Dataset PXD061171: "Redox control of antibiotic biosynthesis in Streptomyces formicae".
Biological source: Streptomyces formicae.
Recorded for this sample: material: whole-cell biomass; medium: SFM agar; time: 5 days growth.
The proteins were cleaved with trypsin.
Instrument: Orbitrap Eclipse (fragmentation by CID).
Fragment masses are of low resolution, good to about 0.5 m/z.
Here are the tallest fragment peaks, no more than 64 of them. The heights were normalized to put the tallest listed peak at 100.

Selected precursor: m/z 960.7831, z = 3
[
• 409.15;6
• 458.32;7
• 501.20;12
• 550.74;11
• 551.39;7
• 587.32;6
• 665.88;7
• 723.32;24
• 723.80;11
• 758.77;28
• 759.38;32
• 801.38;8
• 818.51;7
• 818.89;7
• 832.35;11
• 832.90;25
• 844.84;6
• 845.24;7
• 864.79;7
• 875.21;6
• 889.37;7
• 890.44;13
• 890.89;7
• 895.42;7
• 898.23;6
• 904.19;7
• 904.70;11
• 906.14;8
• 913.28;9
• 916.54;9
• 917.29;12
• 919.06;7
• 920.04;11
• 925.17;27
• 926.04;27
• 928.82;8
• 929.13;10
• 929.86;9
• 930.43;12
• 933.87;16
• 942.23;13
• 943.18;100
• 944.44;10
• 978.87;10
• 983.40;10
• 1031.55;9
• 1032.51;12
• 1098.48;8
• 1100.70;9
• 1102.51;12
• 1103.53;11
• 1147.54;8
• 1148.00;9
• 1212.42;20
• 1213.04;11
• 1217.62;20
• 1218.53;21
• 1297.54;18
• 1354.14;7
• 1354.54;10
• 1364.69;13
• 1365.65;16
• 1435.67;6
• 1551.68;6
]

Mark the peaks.
458.32 (y4), 501.20 (b7(2+)), 550.74 (b8(2+)), 587.32 (y5), 665.88 (b10(2+)), 723.32 (b11(2+)), 758.77 (b12(2+)), 801.38 (y7), 832.35 (b13(2+)), 845.24 (b5), 890.89 (y16(2+)), 916.54 (y8), 944.44 (b6), 983.40 (b16(2+) or b7-H2O), 1031.55 (y9), 1100.70 (b8), 1102.51 (y10), 1147.54 (b19(2+)), 1212.42 (b20(2+)), 1217.62 (y11), 1297.54 (b22(2+)), 1364.69 (y12), 1435.67 (y13)

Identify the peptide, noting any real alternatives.
[TMTpro]-HGGEC[Carbamidomethyl]VGVTEDAFDADDDVEGLIR 99%

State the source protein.
Uncharacterized protein (KY5_6373, A0A291QI48), residues 51 to 74.

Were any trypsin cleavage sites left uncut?
Zero.

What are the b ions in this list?
b5, b6, b7, b8, b10, b11, b12, b13, b19, b20 and b22.